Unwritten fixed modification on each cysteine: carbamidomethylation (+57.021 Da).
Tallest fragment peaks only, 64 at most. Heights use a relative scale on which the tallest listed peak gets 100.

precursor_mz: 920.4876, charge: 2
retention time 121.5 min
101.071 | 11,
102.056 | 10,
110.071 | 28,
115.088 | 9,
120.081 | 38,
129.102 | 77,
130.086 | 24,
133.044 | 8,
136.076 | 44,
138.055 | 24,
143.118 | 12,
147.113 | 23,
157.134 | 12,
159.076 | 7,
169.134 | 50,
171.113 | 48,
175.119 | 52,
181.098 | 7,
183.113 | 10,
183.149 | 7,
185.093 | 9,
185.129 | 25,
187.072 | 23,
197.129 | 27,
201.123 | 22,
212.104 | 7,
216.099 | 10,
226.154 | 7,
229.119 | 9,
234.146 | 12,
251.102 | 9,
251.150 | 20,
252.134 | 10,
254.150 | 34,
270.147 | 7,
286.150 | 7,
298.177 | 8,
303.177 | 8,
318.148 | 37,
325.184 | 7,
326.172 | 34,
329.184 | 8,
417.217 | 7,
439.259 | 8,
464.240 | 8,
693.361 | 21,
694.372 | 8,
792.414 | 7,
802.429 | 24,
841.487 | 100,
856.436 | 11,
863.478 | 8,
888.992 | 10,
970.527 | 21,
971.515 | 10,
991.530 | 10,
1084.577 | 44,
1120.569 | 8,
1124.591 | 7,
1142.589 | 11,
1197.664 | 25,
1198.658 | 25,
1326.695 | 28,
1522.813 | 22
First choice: VAM[+15.9949]PVELNEPLNTLQR
ID confidence: 90%
Error: +2.5 ppm
Explained intensity: 42%
Bonds covered: 9 of 15
Neutral mass: 1838.961 Da
Stretches of unproven order: V1-A2, P4-V5, P10-L14
Peak labels: y7+ (841.487), y1+ (175.119), b2+ (171.113), y9+ (1084.577), b3+ (318.148), int(PVE) (326.172), b3-CH4SO+ (254.150), y11+ (1326.695), y10+ isotope (1198.658), y10+ (1197.664), y13+ (1522.813), y8+ (970.527), a2+ (143.118), imm. Q (101.071), imm. E (102.056), y2+ (303.177), int(LNT) (329.184), int(PLN) (325.184), y2-NH3+ (286.150)

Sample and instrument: The sample was taken from Homo sapiens. The protein sample was treated with trypsin for digestion. Fragmentation method: HCD.